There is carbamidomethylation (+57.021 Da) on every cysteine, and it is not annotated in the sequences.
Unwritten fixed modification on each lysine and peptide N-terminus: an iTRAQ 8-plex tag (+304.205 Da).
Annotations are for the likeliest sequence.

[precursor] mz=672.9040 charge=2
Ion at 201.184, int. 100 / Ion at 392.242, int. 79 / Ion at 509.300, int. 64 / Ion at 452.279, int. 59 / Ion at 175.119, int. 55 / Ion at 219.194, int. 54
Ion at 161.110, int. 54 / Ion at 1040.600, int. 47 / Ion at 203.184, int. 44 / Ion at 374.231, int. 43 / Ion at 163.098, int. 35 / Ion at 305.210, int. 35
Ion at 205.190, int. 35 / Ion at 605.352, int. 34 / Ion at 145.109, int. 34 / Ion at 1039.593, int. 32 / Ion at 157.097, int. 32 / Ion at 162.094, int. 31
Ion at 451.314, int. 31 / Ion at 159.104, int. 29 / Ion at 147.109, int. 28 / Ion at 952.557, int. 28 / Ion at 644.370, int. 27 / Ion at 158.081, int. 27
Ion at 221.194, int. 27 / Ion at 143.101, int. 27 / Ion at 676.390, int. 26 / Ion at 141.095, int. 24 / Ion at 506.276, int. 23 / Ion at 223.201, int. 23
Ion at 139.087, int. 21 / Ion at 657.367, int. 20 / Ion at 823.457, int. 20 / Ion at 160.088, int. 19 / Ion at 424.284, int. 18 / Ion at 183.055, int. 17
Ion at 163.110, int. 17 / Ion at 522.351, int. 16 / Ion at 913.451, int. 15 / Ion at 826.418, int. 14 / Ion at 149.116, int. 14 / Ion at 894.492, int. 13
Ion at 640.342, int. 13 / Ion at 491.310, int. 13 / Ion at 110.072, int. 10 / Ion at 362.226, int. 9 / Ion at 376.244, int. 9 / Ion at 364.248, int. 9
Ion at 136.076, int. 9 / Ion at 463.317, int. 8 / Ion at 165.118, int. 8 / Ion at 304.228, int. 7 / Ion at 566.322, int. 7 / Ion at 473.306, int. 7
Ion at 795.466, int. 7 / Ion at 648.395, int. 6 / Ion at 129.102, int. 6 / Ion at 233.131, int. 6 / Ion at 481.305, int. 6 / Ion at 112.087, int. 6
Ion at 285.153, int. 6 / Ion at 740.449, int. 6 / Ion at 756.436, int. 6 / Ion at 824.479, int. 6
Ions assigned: 451.314 = y1 +K | 522.351 = y2 +A | 740.449 = y4 +AF | 392.242 = b1 +S | 491.310 = b2 +V | 605.352 = b3 +N | 676.390 = b4 +A | 823.457 = b5 +F | 894.492 = b6 +A | 364.248 = a1 | 463.317 = a2 | 648.395 = a4 | 795.466 = a5 | 305.210 = tag ion
Peptide matches:
1. SVNAFAK (confidence 99%)
PTMs: only the fixed ones
Elemental formula: C47[13C]14H101N15[15N]2O16
Error: -6.5 ppm
Share of listed intensity explained: 19%
Organism: Phaeodactylum tricornutum
Observed mass: 1343.793 Da

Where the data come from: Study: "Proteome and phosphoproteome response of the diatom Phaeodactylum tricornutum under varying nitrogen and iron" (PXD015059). Source organism: Phaeodactylum tricornutum. Sample details: material: cells. The digesting enzyme was trypsin. MS used: LTQ Orbitrap Velos.